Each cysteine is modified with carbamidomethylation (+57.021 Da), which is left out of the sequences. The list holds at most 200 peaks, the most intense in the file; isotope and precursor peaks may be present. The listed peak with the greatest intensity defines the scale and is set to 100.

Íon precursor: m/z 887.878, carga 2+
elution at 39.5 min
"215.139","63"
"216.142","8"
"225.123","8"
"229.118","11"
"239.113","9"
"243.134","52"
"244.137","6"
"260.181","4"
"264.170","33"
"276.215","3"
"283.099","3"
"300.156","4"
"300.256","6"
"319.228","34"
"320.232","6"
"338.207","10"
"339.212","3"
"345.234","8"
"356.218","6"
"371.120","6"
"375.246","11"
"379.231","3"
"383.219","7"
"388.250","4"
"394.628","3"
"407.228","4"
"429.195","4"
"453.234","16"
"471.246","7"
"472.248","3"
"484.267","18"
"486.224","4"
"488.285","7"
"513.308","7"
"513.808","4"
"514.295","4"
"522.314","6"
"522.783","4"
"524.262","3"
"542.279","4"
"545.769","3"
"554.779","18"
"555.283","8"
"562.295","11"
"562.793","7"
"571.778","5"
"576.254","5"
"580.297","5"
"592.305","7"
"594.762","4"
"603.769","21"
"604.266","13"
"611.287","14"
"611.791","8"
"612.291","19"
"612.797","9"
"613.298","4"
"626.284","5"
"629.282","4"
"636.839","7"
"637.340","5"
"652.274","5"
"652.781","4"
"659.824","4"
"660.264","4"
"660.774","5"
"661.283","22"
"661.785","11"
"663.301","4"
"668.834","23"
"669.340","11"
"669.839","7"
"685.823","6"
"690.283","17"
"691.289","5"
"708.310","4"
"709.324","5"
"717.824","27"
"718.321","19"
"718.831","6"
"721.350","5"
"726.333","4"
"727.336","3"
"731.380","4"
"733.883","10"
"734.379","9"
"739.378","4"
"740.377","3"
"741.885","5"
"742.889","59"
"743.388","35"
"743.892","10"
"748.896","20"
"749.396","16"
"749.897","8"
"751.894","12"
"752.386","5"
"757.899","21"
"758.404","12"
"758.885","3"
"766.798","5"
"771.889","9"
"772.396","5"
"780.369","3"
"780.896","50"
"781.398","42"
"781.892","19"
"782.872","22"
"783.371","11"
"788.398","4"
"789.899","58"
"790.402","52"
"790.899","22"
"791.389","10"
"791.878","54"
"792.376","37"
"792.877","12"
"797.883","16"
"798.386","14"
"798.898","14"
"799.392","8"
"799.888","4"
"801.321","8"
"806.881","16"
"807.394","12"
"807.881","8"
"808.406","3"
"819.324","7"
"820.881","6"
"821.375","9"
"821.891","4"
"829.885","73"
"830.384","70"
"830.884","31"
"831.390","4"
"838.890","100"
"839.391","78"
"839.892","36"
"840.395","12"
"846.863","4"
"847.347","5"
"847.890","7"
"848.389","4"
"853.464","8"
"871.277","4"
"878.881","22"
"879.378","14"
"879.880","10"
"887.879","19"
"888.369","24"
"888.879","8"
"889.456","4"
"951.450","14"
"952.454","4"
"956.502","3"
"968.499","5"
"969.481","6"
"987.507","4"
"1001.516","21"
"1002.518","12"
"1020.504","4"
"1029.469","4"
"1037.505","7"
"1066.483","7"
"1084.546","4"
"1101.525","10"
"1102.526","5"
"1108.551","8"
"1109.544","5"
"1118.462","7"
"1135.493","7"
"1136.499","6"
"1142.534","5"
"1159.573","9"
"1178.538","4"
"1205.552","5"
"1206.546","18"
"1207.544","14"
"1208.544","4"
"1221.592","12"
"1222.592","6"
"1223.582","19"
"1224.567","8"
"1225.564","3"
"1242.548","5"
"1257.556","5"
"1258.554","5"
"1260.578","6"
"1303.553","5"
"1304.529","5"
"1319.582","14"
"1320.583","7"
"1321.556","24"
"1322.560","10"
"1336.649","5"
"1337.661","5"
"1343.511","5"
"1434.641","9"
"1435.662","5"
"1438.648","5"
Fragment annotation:
y3+	319.228
y4+	486.224
y6+	690.283
y7+	819.324
y8+	951.450
y9+	1066.483
b2+	243.134
b3+	356.218
b4+	471.246
b5+	542.279
y4-H3PO4+	388.250
y6-H3PO4+	592.305
y6-CH4SO+	626.284
y7-H3PO4+	721.350
y7-H2O+	801.321
y8-H3PO4+	853.464
y9-H3PO4+	968.499
y10-H3PO4+	1135.493
y11-H3PO4+	1206.546
y11-H3PO4++	603.769
y12-H3PO4+	1321.556
y12-H3PO4++	661.283
y13-H3PO4+	1434.641
y13-H3PO4++	717.824
b2-H2O+	225.123
b3-H2O+	338.207
b4-H2O+	453.234
b7-H3PO4+	726.333
b9-H3PO4+	987.507
a2+	215.139
precursor-H3PO4++	838.890
precursor-H2O++	878.881
precursor++	887.879
internal-IDA	300.156
a2+ iso1	216.142
b2+ iso1	244.137
y3+ iso1	320.232
b3-H2O+ iso1	339.212
b4+ iso1	472.248
y11-H3PO4++ iso1	604.266
y12-H3PO4++ iso1	661.785
y6+ iso1	691.289
y13-H3PO4++ iso1	718.321
b7-H3PO4+ iso1	727.336
precursor-H3PO4++ iso1	839.391
precursor-H3PO4++ iso2	839.892
precursor-H3PO4++ iso3	840.395
precursor-H2O++ iso1	879.378
precursor-H2O++ iso2	879.880
y8+ iso1	952.454
y10-H3PO4+ iso1	1136.499
y11-H3PO4+ iso1	1207.544
y11-H3PO4+ iso2	1208.544
y12-H3PO4+ iso1	1322.560
Putative peptide: EIIDAS[+79.9663]DK[+4.0251]EGM[+15.9949]S[+79.9663]PAK[+4.0251]
Confidence: confident
PTMs: phosphorylation on S6, a SILAC label on K8, oxidation on M11, phosphorylation on S12 and a SILAC label on K15
Calculated monoisotopic mass: 1773.7385 Da
Intensity explained: 34%
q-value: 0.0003
Protein's organism: Homo sapiens
Precursor neutral mass: 1773.741 Da

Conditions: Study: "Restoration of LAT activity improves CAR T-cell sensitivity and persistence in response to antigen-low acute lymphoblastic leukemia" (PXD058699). Species: Homo sapiens. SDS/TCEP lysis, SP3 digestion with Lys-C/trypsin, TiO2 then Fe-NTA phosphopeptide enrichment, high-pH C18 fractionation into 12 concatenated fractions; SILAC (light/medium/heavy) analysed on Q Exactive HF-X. Sample conditions: strain: Jurkat (CD22BBz CAR clone) co-incubated with NALM6; material: cells; time: 15 min co-incubation; extract: phosphopeptides (TiO2 and Fe-NTA enrichment); fraction: high pH fraction 5. Proteins were proteolysed with trypsin. Spectra from Q Exactive HF-X, fragmentation method HCD.